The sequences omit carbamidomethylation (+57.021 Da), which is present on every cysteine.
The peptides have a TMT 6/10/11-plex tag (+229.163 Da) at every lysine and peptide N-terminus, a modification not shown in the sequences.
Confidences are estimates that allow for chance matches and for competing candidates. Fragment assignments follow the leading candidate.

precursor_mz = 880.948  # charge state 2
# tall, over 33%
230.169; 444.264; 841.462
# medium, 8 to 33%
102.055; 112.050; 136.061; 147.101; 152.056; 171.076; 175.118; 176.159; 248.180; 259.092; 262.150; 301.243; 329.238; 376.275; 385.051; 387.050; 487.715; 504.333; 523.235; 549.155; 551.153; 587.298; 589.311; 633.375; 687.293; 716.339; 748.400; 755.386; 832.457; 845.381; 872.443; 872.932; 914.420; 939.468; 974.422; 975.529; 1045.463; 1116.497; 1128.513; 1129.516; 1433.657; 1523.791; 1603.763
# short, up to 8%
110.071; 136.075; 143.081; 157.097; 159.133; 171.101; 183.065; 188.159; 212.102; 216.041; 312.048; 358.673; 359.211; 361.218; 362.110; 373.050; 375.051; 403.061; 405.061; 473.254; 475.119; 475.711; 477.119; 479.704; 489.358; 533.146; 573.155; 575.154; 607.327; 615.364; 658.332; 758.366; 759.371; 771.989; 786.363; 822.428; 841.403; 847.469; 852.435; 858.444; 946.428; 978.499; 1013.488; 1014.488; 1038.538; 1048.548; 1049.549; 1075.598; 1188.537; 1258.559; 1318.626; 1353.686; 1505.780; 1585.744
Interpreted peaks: 102.055 is Imm-E, 136.075 is Imm-Y, 216.041 is Imm-Y(ph), 230.169 is tag ion, 301.243 is a1, 329.238 is b1, 376.275 is y1, 444.264 is b2, 504.333 is y2, 615.364 is y3-H2O, 633.375 is y3, 687.293 is b3, 748.400 is y4, 758.366 is a4, 786.363 is b4, 847.469 is y5, 914.420 is b5, 975.529 is y6, 1013.488 is b6, 1128.513 is b7, 1129.516 is b7 isotope
Peptide candidates:
#1 VDY[+79.9663]VQVDEQK (prob. 99%)
Theoretical neutral mass: 1759.8799 Da; Share of listed intensity explained: 32%; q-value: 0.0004; Species: Homo sapiens

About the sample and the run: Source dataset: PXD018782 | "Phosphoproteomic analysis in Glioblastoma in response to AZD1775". The sample was prepared from Homo sapiens. The sample: strain: patient-derived xenograft line GBM12; material: glioblastoma xenograft tumour tissue; health: glioblastoma; method: TMT5plex labelling. Peptides were produced with trypsin as the protease. Fragmentation by HCD.